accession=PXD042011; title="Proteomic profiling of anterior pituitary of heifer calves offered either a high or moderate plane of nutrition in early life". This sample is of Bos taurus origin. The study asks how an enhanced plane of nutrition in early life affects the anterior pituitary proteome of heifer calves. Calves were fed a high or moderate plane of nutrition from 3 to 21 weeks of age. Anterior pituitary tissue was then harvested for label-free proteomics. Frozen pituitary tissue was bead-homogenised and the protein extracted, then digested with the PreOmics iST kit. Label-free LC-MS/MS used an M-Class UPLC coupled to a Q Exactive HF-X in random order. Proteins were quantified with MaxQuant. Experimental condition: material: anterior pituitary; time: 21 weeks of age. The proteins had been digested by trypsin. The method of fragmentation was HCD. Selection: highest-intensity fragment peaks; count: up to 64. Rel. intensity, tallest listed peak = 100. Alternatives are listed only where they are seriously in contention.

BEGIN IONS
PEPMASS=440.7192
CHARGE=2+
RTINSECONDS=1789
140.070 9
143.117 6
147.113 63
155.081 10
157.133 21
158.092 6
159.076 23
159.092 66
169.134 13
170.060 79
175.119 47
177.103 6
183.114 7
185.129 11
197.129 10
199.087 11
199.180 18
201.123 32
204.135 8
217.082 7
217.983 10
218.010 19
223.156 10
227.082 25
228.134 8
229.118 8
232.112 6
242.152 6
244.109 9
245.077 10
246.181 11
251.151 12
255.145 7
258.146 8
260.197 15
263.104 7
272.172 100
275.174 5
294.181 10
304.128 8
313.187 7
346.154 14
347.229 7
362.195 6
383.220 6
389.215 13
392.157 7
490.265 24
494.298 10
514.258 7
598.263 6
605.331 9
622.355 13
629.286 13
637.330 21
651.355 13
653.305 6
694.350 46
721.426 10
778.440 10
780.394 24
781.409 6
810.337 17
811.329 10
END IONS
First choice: WGFTGGQK (high)
Calculated monoisotopic mass: 879.4239 Da | Cleavages seen: 6 of 7 | From protein: UDP-glucose ceramide glucosyltransferase-like 1 (UGGT1, A0AAA9TE87) | Position in protein: 1248-1255 | Measured neutral mass: 879.424 Da
Peak annotations: {"147.113": "y1", "159.092": "W immonium", "244.109": "b2", "258.146": "y2-NH3", "275.174": "y2", "389.215": "y4", "490.265": "y5", "637.330": "y6", "694.350": "y7"}
Probably co-isolated: TGVQFTVK, charge 2, m/z 440.25; its peaks: b2 159.076, y2 246.181, y3 347.229, y4 494.298, y5 622.355, y6 721.426